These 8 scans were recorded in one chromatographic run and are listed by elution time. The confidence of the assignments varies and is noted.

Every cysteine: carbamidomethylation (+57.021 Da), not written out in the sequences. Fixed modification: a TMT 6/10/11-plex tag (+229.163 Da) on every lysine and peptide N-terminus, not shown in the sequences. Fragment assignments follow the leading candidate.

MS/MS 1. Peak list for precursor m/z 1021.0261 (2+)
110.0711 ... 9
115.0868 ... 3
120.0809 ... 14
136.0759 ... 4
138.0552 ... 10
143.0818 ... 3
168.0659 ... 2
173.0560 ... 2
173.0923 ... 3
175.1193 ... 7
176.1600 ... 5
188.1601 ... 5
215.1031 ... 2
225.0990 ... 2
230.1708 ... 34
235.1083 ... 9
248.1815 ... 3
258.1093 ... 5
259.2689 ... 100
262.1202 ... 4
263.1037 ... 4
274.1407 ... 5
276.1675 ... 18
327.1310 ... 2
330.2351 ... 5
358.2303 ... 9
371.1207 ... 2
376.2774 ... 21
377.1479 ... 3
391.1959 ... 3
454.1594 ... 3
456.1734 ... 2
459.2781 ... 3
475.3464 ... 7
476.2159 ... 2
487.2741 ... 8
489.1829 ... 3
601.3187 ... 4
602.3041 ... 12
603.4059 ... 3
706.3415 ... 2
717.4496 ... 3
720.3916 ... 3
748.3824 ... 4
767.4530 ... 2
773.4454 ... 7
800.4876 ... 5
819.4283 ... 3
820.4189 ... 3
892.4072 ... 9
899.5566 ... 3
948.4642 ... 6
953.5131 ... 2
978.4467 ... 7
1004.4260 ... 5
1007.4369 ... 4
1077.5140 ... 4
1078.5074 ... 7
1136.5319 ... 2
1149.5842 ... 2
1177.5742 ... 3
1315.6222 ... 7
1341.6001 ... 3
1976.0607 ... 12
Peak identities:
| m/z | ion |
|---|---|
| 120.08 | immonium F |
| 230.17 | cleaved tag |
| 330.24 | a1 |
| 358.23 | b1 |
| 376.28 | y1 |
| 459.28 | a2 |
| 475.35 | y2 |
| 487.27 | b2 |
| 601.32 | b3 |
| 603.41 | y3 |
| 717.45 | y4 |
| 720.39 | a4 |
| 748.38 | b4 |
| 800.49 | y5-64 |
| 819.43 | b5 |
| 899.56 | y6-64 |
| 948.46 | b6 |
| 1077.51 | b7 |
Rank 1: QENFAEEVM[+15.9949]NQVK selected as M+1, probability 99%

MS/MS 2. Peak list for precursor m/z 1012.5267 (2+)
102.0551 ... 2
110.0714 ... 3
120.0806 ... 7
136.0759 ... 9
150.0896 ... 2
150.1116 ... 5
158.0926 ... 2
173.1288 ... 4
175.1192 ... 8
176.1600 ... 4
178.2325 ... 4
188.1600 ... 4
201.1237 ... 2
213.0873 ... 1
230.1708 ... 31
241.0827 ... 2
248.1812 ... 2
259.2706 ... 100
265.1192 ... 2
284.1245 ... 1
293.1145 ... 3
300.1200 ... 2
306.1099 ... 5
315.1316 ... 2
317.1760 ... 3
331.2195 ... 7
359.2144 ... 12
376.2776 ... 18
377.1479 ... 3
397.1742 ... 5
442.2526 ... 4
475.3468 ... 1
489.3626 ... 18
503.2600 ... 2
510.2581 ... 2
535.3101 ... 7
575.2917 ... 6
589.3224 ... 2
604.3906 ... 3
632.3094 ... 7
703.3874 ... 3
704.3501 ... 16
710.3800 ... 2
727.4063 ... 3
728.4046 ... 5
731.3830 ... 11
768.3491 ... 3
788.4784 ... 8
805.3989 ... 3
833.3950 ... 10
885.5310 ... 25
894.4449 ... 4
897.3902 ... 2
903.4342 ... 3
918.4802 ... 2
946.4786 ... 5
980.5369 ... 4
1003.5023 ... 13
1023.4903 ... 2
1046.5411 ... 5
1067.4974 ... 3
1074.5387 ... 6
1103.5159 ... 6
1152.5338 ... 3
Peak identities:
| m/z | ion |
|---|---|
| 102.06 | immonium E |
| 120.08 | immonium F |
| 230.17 | cleaved tag |
| 300.12 | internal-PSD |
| 331.22 | a1 |
| 359.21 | b1 |
| 376.28 | y1 |
| 397.17 | internal-PPSD |
| 442.25 | b2-64 |
| 489.36 | y2 |
| 510.26 | internal-PPSDI |
| 589.32 | b3-64 |
| 604.39 | y3 |
| 704.35 | b4-64 |
| 768.35 | b4 |
| 788.48 | y5 |
| 833.40 | b5-64 |
| 885.53 | y6 |
| 897.39 | b5 |
| 946.48 | b6-64 |
| 1003.50 | b7-64 |
| 1067.50 | b7 |
| 1074.54 | b8-64 |
Rank 1: EM[+15.9949]FDELGAPPSDIK selected as M+1, probability 99%

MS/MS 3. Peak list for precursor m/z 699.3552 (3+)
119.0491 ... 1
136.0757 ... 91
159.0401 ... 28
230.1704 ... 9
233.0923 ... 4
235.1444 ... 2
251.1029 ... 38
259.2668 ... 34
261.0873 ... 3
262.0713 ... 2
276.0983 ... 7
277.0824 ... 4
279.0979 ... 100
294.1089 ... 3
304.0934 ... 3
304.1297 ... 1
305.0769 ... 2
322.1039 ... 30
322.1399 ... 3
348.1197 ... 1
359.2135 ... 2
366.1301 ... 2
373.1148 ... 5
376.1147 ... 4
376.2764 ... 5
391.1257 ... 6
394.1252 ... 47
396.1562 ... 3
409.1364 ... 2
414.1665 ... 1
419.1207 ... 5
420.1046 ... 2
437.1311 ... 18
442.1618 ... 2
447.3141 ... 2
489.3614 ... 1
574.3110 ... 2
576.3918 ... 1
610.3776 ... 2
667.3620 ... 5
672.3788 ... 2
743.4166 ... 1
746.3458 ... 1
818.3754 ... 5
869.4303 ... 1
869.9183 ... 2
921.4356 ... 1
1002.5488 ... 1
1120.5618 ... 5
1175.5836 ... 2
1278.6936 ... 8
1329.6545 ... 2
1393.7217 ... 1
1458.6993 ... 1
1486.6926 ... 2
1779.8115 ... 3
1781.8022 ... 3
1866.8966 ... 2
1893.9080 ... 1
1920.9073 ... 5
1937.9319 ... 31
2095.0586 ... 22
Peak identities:
| m/z | ion |
|---|---|
| 136.08 | immonium Y |
| 230.17 | cleaved tag |
| 304.13 | internal-GIE[+21.9819]-18 |
| 322.14 | internal-GIE[+21.9819] |
| 359.21 | b1 |
| 376.28 | y1 |
| 447.31 | y2 |
| 574.31 | b3 |
| 610.38 | y3 |
| 818.38 | b5 |
| 869.43 | y13^2 |
| 1002.55 | y7 |
| 1278.69 | y9 |
| 1393.72 | y10 |
| 1458.70 | a11 |
| 1486.69 | b11 |
Rank 1: ENTEDIYAGIEYAK, carrying a sodium ion in place of a proton (+21.982 Da) at an undetermined site, probability 70%; else something unlisted, probability 30%

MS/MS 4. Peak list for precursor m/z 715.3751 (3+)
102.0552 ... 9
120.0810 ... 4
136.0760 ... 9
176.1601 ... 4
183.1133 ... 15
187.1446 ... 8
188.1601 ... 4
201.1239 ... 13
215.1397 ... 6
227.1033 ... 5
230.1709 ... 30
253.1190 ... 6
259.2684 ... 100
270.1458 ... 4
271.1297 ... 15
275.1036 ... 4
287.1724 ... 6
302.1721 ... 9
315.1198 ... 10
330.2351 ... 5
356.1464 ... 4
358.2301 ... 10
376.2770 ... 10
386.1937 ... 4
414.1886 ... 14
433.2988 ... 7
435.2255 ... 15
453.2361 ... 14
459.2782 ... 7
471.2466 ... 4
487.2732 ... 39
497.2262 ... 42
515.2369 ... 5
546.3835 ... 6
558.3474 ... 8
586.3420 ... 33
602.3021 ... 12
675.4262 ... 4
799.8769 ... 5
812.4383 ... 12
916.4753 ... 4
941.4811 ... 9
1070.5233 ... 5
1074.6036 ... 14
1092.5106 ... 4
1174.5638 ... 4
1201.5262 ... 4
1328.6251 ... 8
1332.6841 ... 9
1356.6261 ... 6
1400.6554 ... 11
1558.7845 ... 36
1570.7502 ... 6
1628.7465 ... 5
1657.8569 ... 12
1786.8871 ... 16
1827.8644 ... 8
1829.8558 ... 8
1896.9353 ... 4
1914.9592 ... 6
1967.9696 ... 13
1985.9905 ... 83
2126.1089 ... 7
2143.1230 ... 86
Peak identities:
| m/z | ion |
|---|---|
| 102.06 | immonium E |
| 136.08 | immonium Y |
| 230.17 | cleaved tag |
| 330.24 | a1 |
| 356.15 | internal-PEE |
| 358.23 | b1 |
| 376.28 | y1 |
| 433.30 | y2 |
| 459.28 | a2 |
| 487.27 | b2 |
| 546.38 | y3 |
| 558.35 | a3 |
| 586.34 | b3 |
| 675.43 | y4 |
| 812.44 | b5 |
| 941.48 | b6 |
| 1092.51 | b7 |
| 1328.63 | a9 |
| 1332.68 | y9 |
| 1356.63 | b9 |
| 1558.78 | y11 |
| 1657.86 | y12 |
| 1786.89 | y13 |
Rank 1: QEVPEEEYTIELGK, carrying a sodium ion in place of a proton (+21.982 Da) at an undetermined site, probability 90%

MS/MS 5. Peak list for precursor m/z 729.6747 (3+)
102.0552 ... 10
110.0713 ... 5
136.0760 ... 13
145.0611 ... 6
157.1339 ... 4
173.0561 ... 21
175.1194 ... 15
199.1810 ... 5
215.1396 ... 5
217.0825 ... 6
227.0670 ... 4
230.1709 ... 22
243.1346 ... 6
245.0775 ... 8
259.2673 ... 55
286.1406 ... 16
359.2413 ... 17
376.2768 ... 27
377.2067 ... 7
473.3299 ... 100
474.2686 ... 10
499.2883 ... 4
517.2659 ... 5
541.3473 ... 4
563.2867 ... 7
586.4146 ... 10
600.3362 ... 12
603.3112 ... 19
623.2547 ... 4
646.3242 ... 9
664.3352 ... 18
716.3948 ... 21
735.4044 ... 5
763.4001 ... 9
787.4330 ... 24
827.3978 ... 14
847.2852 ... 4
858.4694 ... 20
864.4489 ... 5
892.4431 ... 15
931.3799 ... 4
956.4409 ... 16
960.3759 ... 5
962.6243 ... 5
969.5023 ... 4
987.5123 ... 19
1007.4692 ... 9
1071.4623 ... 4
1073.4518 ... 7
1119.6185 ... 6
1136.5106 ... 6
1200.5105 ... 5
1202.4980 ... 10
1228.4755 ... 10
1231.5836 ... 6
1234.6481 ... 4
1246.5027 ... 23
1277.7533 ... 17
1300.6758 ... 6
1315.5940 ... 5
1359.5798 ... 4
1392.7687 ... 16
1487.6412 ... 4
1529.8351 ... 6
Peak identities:
| m/z | ion |
|---|---|
| 102.06 | immonium E |
| 136.08 | immonium Y |
| 175.12 | y1 |
| 230.17 | cleaved tag |
| 359.24 | y3 |
| 377.21 | b1 |
| 474.27 | y4 |
| 499.29 | b2-64 |
| 563.29 | b2 |
| 600.34 | b3-64 |
| 603.31 | y5 |
| 646.32 | b3-18 |
| 664.34 | b3 |
| 716.39 | y6 |
| 763.40 | b4-64 |
| 787.43 | y7 |
| 827.40 | b4 |
| 858.47 | y8 |
| 892.44 | b5-64 |
| 956.44 | b5 |
| 969.50 | y9-18 |
| 987.51 | y9 |
| 1007.47 | b6-64 |
| 1071.46 | b6 |
| 1136.51 | b7-64 |
| 1200.51 | b7 |
| 1231.58 | y11 |
Rank 1: M[+15.9949]WTYEN[+0.9840]EEAAIEDALR, probability 95%

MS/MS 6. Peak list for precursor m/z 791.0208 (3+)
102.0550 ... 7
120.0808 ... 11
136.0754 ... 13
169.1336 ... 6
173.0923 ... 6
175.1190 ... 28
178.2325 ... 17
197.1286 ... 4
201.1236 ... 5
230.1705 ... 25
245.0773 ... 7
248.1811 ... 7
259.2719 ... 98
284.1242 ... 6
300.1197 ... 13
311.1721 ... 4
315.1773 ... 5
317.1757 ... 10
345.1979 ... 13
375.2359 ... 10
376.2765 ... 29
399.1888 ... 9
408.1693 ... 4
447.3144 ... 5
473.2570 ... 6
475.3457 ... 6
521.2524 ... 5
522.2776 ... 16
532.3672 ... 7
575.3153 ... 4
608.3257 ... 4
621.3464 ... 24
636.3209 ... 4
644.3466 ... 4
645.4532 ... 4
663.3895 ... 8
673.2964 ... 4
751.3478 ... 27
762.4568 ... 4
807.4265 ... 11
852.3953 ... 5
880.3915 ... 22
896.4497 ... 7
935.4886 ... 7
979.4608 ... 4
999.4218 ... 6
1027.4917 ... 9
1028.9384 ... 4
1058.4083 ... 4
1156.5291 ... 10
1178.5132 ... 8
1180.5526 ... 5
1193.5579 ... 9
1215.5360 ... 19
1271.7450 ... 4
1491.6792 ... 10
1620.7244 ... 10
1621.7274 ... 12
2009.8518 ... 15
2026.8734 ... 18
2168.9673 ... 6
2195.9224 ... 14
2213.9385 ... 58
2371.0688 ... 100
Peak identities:
| m/z | ion |
|---|---|
| 102.06 | immonium E |
| 136.08 | immonium Y |
| 175.12 | y1 |
| 230.17 | cleaved tag |
| 345.20 | b1 |
| 375.24 | y3 |
| 473.26 | b2 |
| 575.32 | y5 |
| 608.33 | a3 |
| 636.32 | b3 |
| 751.35 | b4 |
| 852.40 | a5 |
| 880.39 | b5 |
| 896.45 | y8 |
| 979.46 | b6 |
| 1027.49 | y9 |
| 1156.53 | y10 |
| 1215.54 | b8 |
| 1491.68 | y13 |
| 1620.72 | y14 |
| 1621.73 | y14+i |
| 2009.85 | y17-17 |
| 2026.87 | y17 |
| 2371.07 | precursor |
Rank 1: DQYDEVVDEMASYAESLR + a sodium ion in place of a proton (+21.982 Da) (site open), probability 90%

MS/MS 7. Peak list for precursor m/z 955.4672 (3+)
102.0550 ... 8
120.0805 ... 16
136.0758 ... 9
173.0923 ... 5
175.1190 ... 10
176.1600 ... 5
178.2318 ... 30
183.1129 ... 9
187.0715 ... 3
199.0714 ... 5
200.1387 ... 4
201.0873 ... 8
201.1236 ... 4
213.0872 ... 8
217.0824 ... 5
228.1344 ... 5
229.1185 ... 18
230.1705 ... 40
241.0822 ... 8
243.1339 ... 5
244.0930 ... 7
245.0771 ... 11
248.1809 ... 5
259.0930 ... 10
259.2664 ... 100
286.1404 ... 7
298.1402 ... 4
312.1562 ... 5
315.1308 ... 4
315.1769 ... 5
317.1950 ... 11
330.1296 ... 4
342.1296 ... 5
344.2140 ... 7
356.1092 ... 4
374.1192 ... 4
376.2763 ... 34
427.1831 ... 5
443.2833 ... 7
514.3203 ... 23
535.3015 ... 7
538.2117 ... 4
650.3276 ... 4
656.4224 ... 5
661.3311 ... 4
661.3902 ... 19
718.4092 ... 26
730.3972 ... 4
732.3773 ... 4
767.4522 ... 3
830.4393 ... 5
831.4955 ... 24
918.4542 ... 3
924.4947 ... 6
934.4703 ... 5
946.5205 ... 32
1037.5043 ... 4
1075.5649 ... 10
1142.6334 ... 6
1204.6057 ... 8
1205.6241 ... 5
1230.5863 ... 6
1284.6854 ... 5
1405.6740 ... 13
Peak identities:
| m/z | ion |
|---|---|
| 102.06 | immonium E |
| 120.08 | immonium F |
| 229.12 | y2-18 |
| 230.17 | cleaved tag |
| 286.14 | internal-GLD |
| 330.13 | internal-AEE |
| 344.21 | b1 |
| 356.11 | internal-DEE-18 |
| 374.12 | internal-DEE |
| 443.28 | b2 |
| 514.32 | b3 |
| 661.39 | b4 |
| 718.41 | b5 |
| 831.50 | b6 |
| 946.52 | b7 |
| 1075.56 | b8 |
| 1204.61 | b9 |
| 1405.67 | b11 |
Rank 1: NVAFGLDEESNILENEN[+0.9840]LSVAEEV, probability 40%; else NVAFGLDEESNILEN[+0.9840]ENLSVAEEV, probability 40%; else NVAFGLDEESNILENENLSVAEEV selected as M+1, probability 5%; else something unlisted, probability 15%
Either deamidation, or the instrument picked a heavier isotope.

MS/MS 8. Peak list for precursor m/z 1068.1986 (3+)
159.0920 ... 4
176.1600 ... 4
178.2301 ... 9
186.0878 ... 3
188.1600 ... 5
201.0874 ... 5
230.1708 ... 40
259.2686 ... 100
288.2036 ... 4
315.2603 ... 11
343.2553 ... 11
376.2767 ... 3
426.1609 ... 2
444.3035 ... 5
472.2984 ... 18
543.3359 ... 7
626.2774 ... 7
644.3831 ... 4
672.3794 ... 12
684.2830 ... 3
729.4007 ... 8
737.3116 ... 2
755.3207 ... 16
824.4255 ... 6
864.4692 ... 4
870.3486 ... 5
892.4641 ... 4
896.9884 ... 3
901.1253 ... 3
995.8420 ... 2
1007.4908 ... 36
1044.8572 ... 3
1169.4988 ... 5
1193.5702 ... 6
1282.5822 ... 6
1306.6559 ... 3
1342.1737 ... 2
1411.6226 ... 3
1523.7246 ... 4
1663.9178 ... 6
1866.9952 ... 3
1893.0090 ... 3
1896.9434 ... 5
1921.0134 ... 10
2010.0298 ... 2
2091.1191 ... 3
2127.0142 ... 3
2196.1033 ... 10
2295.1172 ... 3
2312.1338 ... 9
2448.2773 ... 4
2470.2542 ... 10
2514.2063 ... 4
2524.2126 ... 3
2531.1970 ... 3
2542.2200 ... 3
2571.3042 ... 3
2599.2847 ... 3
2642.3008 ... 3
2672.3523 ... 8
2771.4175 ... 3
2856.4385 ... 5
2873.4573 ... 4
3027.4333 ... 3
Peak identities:
| m/z | ion |
|---|---|
| 159.09 | immonium W |
| 186.09 | internal-GQ |
| 201.09 | internal-EA |
| 230.17 | cleaved tag |
| 315.26 | a1 |
| 343.26 | b1 |
| 426.16 | y4 |
| 444.30 | a2 |
| 472.30 | b2 |
| 543.34 | b3 |
| 626.28 | y6 |
| 644.38 | a4 |
| 672.38 | b4 |
| 729.40 | b5 |
| 737.31 | y7-18 |
| 755.32 | y7 |
| 864.47 | a6 |
| 870.35 | y8 |
| 892.46 | b6 |
| 1007.49 | b7 |
| 1169.50 | y11 |
| 1193.57 | b8 |
| 1282.58 | y12 |
| 1306.66 | b9 |
| 1411.62 | y13 |
| 1663.92 | b10 |
| 1896.94 | y15 |
| 1921.01 | b12 |
| 2010.03 | y16 |
| 2091.12 | b14 |
| 2196.10 | y17 |
| 2448.28 | b17 |
| 2514.21 | y20-17 |
Rank 1: LEAEGYDWIKQELGIEDETVGQEA, carrying a sodium ion in place of a proton (+21.982 Da) at an undetermined site, probability 90%

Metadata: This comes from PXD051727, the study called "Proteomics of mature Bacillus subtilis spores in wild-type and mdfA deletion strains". Sample origin: Bacillus subtilis PY79. Conditions of this sample: strain: PY79; material: mature spores; extract: high pH reversed-phase peptide fraction; fraction: 1. Proteolysis: trypsin. Instrument = Orbitrap Fusion.